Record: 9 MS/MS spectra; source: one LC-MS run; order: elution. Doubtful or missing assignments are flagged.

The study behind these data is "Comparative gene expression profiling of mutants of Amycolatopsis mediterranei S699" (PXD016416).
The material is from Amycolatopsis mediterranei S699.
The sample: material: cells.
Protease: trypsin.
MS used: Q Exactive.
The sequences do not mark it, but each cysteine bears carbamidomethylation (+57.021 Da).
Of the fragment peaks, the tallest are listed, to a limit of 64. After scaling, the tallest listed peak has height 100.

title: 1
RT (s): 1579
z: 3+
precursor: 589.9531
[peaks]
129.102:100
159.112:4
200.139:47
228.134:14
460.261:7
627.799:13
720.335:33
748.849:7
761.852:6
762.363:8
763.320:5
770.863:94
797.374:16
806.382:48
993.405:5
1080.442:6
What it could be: not identified
Neutral mass: 1766.837 Da

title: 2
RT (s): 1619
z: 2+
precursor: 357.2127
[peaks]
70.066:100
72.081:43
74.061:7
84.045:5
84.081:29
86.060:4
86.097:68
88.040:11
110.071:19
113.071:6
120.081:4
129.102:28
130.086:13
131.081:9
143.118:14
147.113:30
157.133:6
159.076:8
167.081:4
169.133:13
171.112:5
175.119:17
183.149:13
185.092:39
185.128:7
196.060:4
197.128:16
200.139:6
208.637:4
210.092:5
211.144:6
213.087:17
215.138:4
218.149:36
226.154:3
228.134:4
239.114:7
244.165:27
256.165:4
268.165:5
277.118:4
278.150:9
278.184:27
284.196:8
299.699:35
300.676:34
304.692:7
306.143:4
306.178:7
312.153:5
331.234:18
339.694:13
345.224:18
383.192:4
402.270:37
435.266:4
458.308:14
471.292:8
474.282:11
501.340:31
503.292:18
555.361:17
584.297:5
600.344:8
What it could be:
- DPVALAK, very likely
Modified residues: none
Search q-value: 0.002
Neutral mass: 712.411 Da
Stretches of unproven order: none
Matched peaks:
70.066 imm(P)
72.081 imm(V)
84.081 imm(K-NH3)
86.097 imm(L/I)
88.040 a1
129.102 y1-H2O
130.086 y1-NH3
143.118 VA-CO internal
147.113 y1
157.133 AL-CO internal
169.133 PV-CO internal
171.112 VA internal
185.092 a2
185.128 AL internal
197.128 PV internal
200.139 y2-H2O
213.087 b2
218.149 y2
256.165 ALA internal
268.165 PVA internal
284.196 VAL internal
299.699 y6²⁺
312.153 b3
331.234 y3
383.192 b4
402.270 y4
501.340 y5

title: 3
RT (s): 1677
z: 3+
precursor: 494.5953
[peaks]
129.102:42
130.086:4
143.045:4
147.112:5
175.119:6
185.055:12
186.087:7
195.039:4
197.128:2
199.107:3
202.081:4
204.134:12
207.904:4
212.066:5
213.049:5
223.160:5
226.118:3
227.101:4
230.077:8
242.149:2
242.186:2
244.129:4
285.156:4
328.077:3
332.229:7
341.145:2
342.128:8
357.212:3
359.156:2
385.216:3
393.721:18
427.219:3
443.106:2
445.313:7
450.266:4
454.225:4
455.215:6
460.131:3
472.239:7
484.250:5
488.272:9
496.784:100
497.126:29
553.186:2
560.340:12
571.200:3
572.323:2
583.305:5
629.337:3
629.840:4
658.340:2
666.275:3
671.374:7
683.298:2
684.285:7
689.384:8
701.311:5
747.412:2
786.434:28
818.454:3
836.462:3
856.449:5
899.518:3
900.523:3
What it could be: unknown
Neutral mass: 1480.764 Da

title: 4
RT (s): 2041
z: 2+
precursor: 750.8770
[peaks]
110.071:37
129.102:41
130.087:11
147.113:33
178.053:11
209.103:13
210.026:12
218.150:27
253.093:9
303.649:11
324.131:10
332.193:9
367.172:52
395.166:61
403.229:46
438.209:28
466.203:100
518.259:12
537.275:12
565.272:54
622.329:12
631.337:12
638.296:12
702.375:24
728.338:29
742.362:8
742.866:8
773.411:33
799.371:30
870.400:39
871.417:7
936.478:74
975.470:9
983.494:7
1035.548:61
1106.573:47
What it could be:
- AADHAVYAALDANAK, near certain
Modified residues: none
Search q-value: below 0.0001
Neutral mass: 1499.739 Da
Stretches of unproven order: A1-D3
Matched peaks:
110.071 imm(H)
129.102 y1-H2O
130.087 y1-NH3
147.113 y1
209.103 HA internal
218.150 y2
253.093 DH internal
324.131 ADH internal
332.193 y3
367.172 a4
395.166 b4
403.229 y4
438.209 a5
466.203 b5
518.259 y5
537.275 a6
565.272 b6
622.329 y12²⁺
631.337 y6
702.375 y7
728.338 b7
742.362 prec-NH3²⁺
742.866 prec-NH3²⁺+i
773.411 y8
799.371 b8
870.400 b9
936.478 y9
983.494 b10
1035.548 y10
1106.573 y11

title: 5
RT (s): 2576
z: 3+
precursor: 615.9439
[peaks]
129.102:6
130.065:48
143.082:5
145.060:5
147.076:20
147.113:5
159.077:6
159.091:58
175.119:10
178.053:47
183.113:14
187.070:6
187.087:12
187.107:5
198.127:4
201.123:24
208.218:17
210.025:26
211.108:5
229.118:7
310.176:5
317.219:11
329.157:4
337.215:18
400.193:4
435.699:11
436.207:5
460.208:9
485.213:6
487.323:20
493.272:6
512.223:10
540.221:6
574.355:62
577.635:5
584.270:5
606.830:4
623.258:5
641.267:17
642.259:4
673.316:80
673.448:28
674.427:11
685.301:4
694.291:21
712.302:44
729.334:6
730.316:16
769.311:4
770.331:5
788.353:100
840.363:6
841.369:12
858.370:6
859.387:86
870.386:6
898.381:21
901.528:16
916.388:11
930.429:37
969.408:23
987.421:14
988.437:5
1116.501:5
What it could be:
- EGSFHTAWAADGRPESGA, very likely
Modified residues: none
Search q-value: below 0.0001
Neutral mass: 1844.810 Da
Stretches of unproven order: E1-G2, S3-A7, G12-R13, P14-S16, G17-A18
Matched peaks:
143.082 AA internal
145.060 GS internal
147.076 y2
159.077 a2
159.091 imm(W)
187.070 b2
329.157 AWA internal
400.193 AWAA internal
460.208 y5
485.213 b9-H2O²⁺
540.221 b5-H2O
641.267 b6-H2O
673.316 y7
685.301 b13-NH3²⁺
712.302 b7-H2O
730.316 b7
770.331 y8-H2O
788.353 y8
841.369 y9-H2O
859.387 y9
870.386 b17-NH3²⁺
898.381 b8-H2O
916.388 b8
930.429 y10
969.408 b9-H2O
987.421 b9
1116.501 y11

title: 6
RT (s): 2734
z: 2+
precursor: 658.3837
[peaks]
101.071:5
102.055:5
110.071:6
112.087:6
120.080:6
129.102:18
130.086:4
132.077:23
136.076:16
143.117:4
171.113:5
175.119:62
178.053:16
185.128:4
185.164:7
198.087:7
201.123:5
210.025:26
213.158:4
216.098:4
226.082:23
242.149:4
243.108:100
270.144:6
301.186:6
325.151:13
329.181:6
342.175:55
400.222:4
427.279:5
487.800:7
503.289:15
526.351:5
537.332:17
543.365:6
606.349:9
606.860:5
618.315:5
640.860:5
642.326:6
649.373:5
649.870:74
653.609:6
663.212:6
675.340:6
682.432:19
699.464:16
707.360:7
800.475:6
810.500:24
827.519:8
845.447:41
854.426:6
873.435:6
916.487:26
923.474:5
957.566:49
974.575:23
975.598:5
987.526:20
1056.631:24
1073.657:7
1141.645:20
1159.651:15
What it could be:
- NQVFQGVVIRR, near certain
Modified residues: none
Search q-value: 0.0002
Neutral mass: 1314.753 Da
Stretches of unproven order: N1-Q2, G6-V7, V8-R10
Matched peaks:
101.071 imm(Q)
112.087 imm(R-NH3)
120.080 imm(F)
175.119 y1
185.164 VI-CO internal
213.158 VI internal
226.082 b2-NH3
243.108 b2
325.151 b3-NH3
342.175 b3
427.279 y3-NH3
487.800 y8²⁺
526.351 y4-NH3
537.332 y9²⁺
543.365 y4
649.373 prec-H2O²⁺
649.870 prec-NH3²⁺
682.432 y6-NH3
699.464 y6
810.500 y7-NH3
827.519 y7
957.566 y8-NH3
1056.631 y9-NH3
1073.657 y9
1141.645 b10

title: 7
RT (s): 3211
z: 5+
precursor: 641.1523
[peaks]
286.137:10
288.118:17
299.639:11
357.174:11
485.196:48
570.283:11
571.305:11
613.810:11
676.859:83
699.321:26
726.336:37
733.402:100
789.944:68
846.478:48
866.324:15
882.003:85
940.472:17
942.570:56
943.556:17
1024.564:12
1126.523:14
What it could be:
- ITPGSGGELQLTDAVALLISEGHPVHVVVHR, very likely
Modified residues: none
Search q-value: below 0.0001
Neutral mass: 3200.725 Da
Stretches of unproven order: I1-G7, L9-Q10, L11-T12, D13-V15, S20-H23, P24-R31
Matched peaks:
286.137 DAV internal
288.118 TDA internal
357.174 GGEL internal
485.196 PGSGGE internal
570.283 b7
676.859 y12²⁺
699.321 b8
733.402 y13²⁺
789.944 y14²⁺
846.478 y15²⁺
882.003 y16²⁺
940.472 b10
942.570 y8
1024.564 y19²⁺

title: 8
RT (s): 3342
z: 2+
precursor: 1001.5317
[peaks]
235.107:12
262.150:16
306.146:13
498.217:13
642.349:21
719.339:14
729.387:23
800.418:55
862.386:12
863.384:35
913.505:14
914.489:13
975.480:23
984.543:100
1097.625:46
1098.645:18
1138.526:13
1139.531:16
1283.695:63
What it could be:
- SFAADGGLWIALASPAAVER, very likely
Modified residues: none
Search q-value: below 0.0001
Neutral mass: 2001.049 Da
Stretches of unproven order: S1-F2, A4-L8, P15-R20
Matched peaks:
235.107 b2
306.146 b3
642.349 y6
719.339 b8
729.387 y7
800.418 y8
913.505 y9
984.543 y10
1097.625 y11
1283.695 y12

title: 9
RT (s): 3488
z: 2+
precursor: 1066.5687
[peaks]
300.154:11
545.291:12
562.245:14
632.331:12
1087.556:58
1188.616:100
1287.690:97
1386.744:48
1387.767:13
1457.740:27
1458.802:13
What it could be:
- AFLDDLAVVTGGEVISAEIGR, very likely
Modified residues: none
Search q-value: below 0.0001
Neutral mass: 2131.123 Da
Stretches of unproven order: A1-D5, L6-A7, G11-I15, A17-R21
Matched peaks:
300.154 DLA internal
545.291 y5
562.245 b5
632.331 y6
1087.556 y11
1188.616 y12
1287.690 y13
1386.744 y14